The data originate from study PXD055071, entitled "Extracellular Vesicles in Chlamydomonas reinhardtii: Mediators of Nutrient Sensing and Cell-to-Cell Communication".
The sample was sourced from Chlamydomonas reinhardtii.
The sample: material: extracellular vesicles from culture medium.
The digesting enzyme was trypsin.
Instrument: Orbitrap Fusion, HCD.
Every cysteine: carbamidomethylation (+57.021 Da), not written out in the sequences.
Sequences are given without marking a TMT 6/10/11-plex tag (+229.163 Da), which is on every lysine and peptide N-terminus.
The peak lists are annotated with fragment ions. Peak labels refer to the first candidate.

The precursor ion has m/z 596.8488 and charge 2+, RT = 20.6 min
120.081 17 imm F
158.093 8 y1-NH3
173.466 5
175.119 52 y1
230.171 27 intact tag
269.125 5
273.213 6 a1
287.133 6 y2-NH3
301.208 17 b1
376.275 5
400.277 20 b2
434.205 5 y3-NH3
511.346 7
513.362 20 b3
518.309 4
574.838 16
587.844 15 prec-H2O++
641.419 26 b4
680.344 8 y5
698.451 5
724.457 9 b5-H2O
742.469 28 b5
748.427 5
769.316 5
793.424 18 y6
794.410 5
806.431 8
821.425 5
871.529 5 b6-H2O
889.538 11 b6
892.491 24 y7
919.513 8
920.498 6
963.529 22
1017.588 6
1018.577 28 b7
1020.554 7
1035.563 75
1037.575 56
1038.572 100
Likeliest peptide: AVLQTFER
ID confidence: near certain, 99%
PTMs: only the fixed ones
Molecular formula: C51[13C]4H90N13[15N]O15
Share of listed intensity explained: 50%
Backbone bonds with an ion: 7 of 7
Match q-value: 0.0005
Stretches of unproven order: none